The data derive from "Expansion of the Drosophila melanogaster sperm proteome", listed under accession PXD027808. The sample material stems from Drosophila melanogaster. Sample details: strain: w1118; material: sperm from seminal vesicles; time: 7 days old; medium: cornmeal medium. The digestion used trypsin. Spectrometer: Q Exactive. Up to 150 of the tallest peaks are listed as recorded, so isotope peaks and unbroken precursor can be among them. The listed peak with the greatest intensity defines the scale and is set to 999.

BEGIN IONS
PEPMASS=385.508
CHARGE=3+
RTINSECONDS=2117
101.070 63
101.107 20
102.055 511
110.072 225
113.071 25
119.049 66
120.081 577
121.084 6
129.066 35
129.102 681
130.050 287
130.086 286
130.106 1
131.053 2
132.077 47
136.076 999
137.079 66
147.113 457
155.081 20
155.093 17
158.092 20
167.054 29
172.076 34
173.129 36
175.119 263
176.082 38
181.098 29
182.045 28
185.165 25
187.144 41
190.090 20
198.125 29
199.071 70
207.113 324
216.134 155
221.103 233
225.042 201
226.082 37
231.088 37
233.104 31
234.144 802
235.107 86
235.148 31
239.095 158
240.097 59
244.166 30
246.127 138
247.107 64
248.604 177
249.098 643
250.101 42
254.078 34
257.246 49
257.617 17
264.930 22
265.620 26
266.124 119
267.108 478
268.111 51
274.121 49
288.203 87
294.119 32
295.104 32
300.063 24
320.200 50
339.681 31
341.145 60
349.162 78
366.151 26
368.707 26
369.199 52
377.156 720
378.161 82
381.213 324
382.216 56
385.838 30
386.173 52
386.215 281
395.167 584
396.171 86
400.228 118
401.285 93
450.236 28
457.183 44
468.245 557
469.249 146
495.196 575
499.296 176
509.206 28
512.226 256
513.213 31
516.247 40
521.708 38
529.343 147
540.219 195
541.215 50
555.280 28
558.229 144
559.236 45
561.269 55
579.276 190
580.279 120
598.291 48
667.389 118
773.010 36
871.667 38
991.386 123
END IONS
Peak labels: 147.11 (y1), 234.14 (y2), 381.21 (y3), 468.25 (y4), 267.11 (b2), 395.17 (b3), 558.23 (b4), 129.10 (y1-H2O), 130.09 (y1-NH3), 216.13 (y2-H2O), 450.24 (y4-H2O), 579.28 (y5-H2O), 249.10 (b2-H2O), 377.16 (b3-H2O), 540.22 (b4-H2O), 991.39 (b8-NH3), 102.06 (a1), 207.11 (int SF-CO), 235.11 (int SF), 266.12 (int HQ), 101.07 (immonium Q), 101.11 (immonium K), 110.07 (immonium H), 120.08 (immonium F), 136.08 (immonium Y), 121.08 (immonium F M+1), 130.11 (y1-H2O M+1), 137.08 (immonium Y M+1), 235.15 (y2 M+1), 250.10 (b2-H2O M+1), 268.11 (b2 M+1), 378.16 (b3-H2O M+1), 382.22 (y3 M+1), 396.17 (b3 M+1), 469.25 (y4 M+1), 559.24 (b4 M+1), 580.28 (y5-H2O M+1)
Sequences that fit:
1. EHQYESFSK (confident)
PTMs: none
Molecular formula: C51H71N13O18
Calculated monoisotopic mass: 1153.5040 Da
Order not shown by the fragments: E1-H2